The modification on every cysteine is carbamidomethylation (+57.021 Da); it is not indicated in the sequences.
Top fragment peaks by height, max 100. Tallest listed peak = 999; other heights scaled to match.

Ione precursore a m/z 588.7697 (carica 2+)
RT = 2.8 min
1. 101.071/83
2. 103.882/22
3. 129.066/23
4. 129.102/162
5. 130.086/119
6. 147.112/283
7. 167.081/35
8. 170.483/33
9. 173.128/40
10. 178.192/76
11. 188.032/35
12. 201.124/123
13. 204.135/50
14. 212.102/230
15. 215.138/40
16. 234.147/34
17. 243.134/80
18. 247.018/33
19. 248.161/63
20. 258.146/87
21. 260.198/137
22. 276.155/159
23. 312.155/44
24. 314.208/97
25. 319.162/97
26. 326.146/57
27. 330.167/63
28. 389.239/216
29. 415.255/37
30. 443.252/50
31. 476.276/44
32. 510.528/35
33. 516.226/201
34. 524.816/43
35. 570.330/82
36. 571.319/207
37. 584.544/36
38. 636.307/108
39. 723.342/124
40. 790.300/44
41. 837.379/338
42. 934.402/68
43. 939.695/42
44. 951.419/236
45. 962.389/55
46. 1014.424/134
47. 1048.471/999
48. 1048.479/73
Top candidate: GAPNNSCSEIK
Confidence: 99%
Mods: only the fixed ones; Formula: C46H77N15O19S; Theoretical neutral mass: 1175.5241 Da; Intensity explained: 67%; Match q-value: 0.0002; Residues whose order the peaks leave open: G1-A2
Ions assigned: {"a2": 101.071, "b2": 129.066, "y1-H2O": 129.102, "y1-NH3": 130.086, "y1": 147.112, "int(PN)": 212.102, "int(EI-CO)": 215.138, "int(EI)": 243.134, "y2": 260.198, "int(SEI-H2O)": 312.155, "int(PNN)": 326.146, "int(SEI)": 330.167, "y3": 389.239, "y4": 476.276, "y9-NH3(2+)": 516.226, "y5": 636.307, "y6": 723.342, "y7": 837.379, "y8-NH3": 934.402, "y8": 951.419, "y9": 1048.471}

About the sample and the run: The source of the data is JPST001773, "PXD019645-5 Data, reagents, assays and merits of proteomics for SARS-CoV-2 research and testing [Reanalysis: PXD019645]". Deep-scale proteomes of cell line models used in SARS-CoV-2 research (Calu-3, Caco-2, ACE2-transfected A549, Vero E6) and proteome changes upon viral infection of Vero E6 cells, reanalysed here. Protease for the digest: trypsin. Instrument = Orbitrap Fusion Lumos.